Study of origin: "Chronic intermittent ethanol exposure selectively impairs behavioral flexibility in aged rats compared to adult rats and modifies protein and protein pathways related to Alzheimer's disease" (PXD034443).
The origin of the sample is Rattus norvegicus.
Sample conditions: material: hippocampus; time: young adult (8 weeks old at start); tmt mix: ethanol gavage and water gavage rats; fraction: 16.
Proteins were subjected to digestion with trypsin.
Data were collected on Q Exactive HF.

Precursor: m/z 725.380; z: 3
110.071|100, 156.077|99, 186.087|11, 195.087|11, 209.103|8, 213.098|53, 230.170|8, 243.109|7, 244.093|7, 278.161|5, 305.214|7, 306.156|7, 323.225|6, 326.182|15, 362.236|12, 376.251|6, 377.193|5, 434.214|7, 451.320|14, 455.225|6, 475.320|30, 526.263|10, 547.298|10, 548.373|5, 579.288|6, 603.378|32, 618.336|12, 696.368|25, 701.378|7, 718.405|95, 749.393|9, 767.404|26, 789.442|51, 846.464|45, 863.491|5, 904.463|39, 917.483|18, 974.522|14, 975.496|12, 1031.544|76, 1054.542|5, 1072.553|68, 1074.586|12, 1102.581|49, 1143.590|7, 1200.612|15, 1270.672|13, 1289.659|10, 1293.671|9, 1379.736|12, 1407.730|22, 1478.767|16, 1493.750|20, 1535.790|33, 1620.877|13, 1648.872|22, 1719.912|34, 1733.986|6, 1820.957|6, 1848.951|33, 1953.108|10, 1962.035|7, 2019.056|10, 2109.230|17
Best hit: (tmtpro)-GLQDAGQGAPAHAGLAELGH [secure]
Modifications: a TMTpro tag on the N-terminus
Formula: C87[13C]7H149N27[15N]2O30
Monoisotopic mass: 2173.1201 Da
Matched intensity: 89%
Bond coverage: 19 of 19
Protein: Pre-B-cell leukemia transcription factor-interacting protein 1 (Pbxip1, A2VD12)
Position in protein: 411-430
Precursor neutral mass: 2173.118 Da
Termini: one end was not made by the enzyme
Order not fixed by the main ion series: none
Fragment annotation:
110.071|100 "imm. H", 156.077|99 "y1", 186.087|11 "internal GQ", 195.087|11 "y2-18", 209.103|8 "internal AH", 213.098|53 "y2", 230.170|8 "unassigned", 243.109|7 "internal GQG", 244.093|7 "internal QD", 278.161|5 "unassigned", 305.214|7 "cleaved tag", 306.156|7 "internal PAH", 323.225|6 "unassigned", 326.182|15 "y3", 362.236|12 "b1", 376.251|6 "unassigned", 377.193|5 "internal APAH", 434.214|7 "internal PAHAG", 451.320|14 "unassigned", 455.225|6 "y4", 475.320|30 "b2", 526.263|10 "y5", 547.298|10 "internal PAHAGL", 548.373|5 "unassigned", 579.288|6 "unassigned", 603.378|32 "b3", 618.336|12 "unassigned", 696.368|25 "y7", 701.378|7 "b4-17", 718.405|95 "b4", 749.393|9 "y8-18", 767.404|26 "y8", 789.442|51 "b5", 846.464|45 "b6", 863.491|5 "unassigned", 904.463|39 "y9", 917.483|18 "unassigned", 974.522|14 "b7", 975.496|12 "y10", 1031.544|76 "b8", 1054.542|5 "y11-18", 1072.553|68 "y11", 1074.586|12 "a9", 1102.581|49 "b9", 1143.590|7 "y12", 1200.612|15 "y13", 1270.672|13 "b11", 1289.659|10 "unassigned", 1293.671|9 "unassigned", 1379.736|12 "a12", 1407.730|22 "b12", 1478.767|16 "b13", 1493.750|20 "unassigned", 1535.790|33 "b14", 1620.877|13 "a15", 1648.872|22 "b15", 1719.912|34 "b16", 1733.986|6 "unassigned", 1820.957|6 "a17", 1848.951|33 "b17", 1953.108|10 "unassigned", 1962.035|7 "b18", 2019.056|10 "b19", 2109.230|17 "unassigned"